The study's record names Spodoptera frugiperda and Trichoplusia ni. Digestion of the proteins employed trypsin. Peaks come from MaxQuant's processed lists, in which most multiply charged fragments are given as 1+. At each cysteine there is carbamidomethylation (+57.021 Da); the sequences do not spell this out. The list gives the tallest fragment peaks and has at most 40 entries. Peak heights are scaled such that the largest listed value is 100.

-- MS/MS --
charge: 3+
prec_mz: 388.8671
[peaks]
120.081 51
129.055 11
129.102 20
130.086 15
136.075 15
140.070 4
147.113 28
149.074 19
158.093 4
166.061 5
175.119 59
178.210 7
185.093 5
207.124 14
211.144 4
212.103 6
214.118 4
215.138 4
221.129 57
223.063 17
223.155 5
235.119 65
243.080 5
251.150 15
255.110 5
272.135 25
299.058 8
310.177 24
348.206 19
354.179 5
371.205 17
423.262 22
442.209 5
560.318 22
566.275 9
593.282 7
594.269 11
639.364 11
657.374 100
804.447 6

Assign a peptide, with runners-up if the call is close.
MQTFPHLYK
Confidence: secure
Could also be: none close

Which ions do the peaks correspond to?
120.081: imm(F)
129.102: y1-H2O
130.086: y1-NH3
136.075: imm(Y)
147.113: y1
243.080: b2-NH3
310.177: y2
348.206: internal-PHL
423.262: y3
560.318: y4
657.374: y5
804.447: y6